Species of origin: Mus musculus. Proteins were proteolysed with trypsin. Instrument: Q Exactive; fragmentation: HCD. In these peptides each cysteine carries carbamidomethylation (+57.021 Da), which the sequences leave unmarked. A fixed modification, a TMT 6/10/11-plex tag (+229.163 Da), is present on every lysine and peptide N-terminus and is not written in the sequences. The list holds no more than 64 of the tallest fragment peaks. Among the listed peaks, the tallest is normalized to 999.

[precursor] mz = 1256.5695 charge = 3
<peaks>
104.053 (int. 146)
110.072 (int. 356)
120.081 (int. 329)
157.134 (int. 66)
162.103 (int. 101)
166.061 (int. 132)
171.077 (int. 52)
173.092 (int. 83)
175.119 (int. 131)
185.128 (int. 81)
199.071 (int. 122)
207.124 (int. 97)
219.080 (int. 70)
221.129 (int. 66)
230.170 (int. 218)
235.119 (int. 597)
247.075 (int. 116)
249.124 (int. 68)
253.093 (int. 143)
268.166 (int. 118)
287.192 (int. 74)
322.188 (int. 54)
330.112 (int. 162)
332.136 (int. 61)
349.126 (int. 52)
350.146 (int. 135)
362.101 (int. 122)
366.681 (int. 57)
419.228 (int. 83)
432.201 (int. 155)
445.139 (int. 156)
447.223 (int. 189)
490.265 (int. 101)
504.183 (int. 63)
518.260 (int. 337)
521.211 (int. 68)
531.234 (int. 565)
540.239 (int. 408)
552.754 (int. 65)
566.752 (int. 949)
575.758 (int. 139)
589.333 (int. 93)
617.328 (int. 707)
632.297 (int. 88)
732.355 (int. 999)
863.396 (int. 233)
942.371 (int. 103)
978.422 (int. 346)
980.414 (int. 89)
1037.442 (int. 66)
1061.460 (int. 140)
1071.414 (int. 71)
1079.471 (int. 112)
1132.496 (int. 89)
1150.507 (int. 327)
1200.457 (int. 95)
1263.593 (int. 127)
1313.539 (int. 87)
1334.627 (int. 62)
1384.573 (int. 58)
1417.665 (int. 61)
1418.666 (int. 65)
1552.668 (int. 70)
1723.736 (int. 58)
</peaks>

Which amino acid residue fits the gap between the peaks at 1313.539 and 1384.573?
Gap of 71.034 observed, consistent with residue mass 71.037 for alanine (A).

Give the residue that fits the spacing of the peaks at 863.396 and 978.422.
The gap amounts to 115.026; the matching residue is aspartate (D) at residue mass 115.027.

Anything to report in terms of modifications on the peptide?
None.

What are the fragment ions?
175.12	y1 +R
322.19	y2 +F
942.37	y6
1071.41	y7 +E
1200.46	y8 +E
1313.54	y9 +I
1384.57	y10 +A
1552.67	y12 +PA
1723.74	y14 +NG
287.19	b1 +G
447.22	b2 +C
518.26	b3 +A
617.33	b4 +V
732.36	b5 +D
863.40	b6 +M
978.42	b7 +D
1079.47	b8 +T
1150.51	b9 +A
1263.59	b10 +L
1334.63	b11 +A
1061.46	b8-H2O
1132.50	b9-H2O
1417.67	b12-H2O
419.23	a2
490.27	a3
589.33	a4
157.13	internal-AL-CO
173.09	internal-TA
185.13	internal-AL
207.12	internal-PH-CO
219.08	internal-DM-CO
221.13	internal-TF-CO
235.12	internal-PH
247.08	internal-DM
249.12	internal-TF
253.09	internal-HD
350.15	internal-PHD
362.10	internal-DMD
521.21	internal-PHDNG
104.05	imm. M
110.07	imm. H
120.08	imm. F
230.17	tag ion
1418.67	b12-H2O 13C

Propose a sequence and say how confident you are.
GCAVDMDTALATFIPHDNGPAAIEECCNWFR (99%)

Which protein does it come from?
Glycogen debranching enzyme (Agl, F8VPN4), residues 345 to 375.